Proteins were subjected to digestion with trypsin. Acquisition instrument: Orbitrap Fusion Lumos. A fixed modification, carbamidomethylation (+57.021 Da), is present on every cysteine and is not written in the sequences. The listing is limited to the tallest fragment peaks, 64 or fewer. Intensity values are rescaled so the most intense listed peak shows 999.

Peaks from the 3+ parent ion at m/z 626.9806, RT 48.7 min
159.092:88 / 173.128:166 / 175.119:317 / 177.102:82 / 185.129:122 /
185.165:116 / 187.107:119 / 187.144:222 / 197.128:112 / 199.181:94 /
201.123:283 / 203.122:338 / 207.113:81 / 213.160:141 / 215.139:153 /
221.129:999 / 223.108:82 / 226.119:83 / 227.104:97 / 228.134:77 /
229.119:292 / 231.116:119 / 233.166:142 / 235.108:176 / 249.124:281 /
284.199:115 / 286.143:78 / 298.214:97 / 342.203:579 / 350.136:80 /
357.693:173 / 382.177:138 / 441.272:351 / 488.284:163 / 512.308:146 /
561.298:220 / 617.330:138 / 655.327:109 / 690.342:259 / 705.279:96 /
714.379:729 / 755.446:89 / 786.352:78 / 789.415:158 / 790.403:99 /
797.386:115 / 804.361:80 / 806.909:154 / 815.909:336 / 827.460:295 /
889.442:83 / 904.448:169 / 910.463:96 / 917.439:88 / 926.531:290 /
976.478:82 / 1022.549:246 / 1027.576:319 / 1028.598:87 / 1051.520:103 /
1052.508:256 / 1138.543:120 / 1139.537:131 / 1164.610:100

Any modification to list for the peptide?
Yes, it bears deamidation on N6.

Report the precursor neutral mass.
The expression (m/z − 1.00728) × 3 evaluates to 1877.920 Da.

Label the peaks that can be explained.
y1 +R 175.12; y4 +ALE 488.28; y5 +E 617.33; y6 +P 714.38; y6^2 357.69; y7 +L 827.46; y8 +V 926.53; y9 +T 1027.58; y14^2 815.91; y15^2 +F 889.44; b2 +TF 249.12; y14-H2O^2 806.91; b2-H2O 231.12; a2 221.13

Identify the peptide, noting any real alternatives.
TFSYTN(+0.98)HTVLPEALER
How sure: 0.90

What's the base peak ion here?
m/z 221.129 = a2; the first 2 residues (TF), charge 1+, minus CO.

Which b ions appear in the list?
b2.

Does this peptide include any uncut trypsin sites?
No missed sites.